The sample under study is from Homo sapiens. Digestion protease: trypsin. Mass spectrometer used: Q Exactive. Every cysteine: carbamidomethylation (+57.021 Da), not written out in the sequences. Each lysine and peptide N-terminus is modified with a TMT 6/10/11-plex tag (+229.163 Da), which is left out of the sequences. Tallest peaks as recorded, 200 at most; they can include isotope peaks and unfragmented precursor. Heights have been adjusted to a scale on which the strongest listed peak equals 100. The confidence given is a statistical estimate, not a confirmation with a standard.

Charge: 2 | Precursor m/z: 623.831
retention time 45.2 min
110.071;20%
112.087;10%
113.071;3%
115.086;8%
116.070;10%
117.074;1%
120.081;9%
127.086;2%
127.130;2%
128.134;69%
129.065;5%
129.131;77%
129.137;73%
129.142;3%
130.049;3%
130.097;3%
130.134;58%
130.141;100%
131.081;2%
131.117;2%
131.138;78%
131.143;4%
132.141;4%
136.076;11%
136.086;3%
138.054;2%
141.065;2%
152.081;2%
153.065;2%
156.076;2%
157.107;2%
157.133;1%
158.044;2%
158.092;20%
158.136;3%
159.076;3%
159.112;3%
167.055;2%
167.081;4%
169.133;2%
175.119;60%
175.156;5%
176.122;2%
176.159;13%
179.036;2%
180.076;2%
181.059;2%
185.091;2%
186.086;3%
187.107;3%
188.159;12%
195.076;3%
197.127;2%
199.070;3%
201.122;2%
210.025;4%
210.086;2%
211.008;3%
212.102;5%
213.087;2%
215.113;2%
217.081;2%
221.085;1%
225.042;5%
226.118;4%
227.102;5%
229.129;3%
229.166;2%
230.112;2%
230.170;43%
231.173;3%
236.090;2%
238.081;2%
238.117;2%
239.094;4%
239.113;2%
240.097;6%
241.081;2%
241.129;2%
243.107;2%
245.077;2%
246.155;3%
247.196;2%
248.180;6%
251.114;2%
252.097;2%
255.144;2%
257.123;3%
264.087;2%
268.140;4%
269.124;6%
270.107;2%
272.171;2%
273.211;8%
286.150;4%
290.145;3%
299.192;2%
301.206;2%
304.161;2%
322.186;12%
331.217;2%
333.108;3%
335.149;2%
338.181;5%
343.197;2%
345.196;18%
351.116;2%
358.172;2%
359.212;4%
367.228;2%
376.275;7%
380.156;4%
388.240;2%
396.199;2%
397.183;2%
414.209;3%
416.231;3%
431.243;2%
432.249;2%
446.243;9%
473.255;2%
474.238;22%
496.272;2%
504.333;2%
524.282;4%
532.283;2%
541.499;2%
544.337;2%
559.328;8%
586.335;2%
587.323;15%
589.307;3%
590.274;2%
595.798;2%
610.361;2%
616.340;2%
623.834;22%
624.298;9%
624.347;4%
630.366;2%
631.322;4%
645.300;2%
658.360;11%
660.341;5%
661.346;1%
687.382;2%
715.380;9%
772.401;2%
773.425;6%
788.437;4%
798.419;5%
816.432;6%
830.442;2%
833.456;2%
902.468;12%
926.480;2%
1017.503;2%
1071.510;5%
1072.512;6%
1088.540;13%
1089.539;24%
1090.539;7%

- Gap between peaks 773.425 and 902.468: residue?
  Measured gap 129.043 versus residue mass 129.043: a match to glutamate (E).

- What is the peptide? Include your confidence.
  1) DELAGTQQR	very high

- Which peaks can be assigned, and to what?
  175.119 (y1), 532.283 (y4), 589.307 (y5), 660.341 (y6), 773.425 (y7), 902.468 (y8), 345.196 (b1), 474.238 (b2), 587.323 (b3), 658.360 (b4), 715.380 (b5), 816.432 (b6), 157.107 (y1-18), 158.092 (y1-17), 286.150 (y2-17), 414.209 (y3-17), 798.419 (b6-18), 926.480 (b7-18), 446.243 (a2), 559.328 (a3), 630.366 (a4), 687.382 (a5), 788.437 (a6), 623.834 (p^2), 212.102 (internal AGT-18), 230.112 (internal AGT), 343.197 (internal LAGT), 358.172 (internal TQQ), 112.087 (imm. R-17), 230.170 (intact tag), 127.130 (reporter), 128.134 (reporter), 129.131 (reporter), 129.137 (reporter), 129.142 (reporter), 130.134 (reporter), 130.141 (reporter), 131.138 (reporter), 131.143 (reporter), 132.141 (reporter 13C), 176.122 (y1 13C), 231.173 (intact tag 13C), 661.346 (y6 13C)

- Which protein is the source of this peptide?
  Kinesin light chain 4 (KLC4, Q9NSK0), residues 121 to 129.

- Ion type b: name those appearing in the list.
  b1, b2, b3, b4, b5 and b6.

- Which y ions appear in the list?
  y1, y4, y5, y6, y7 and y8.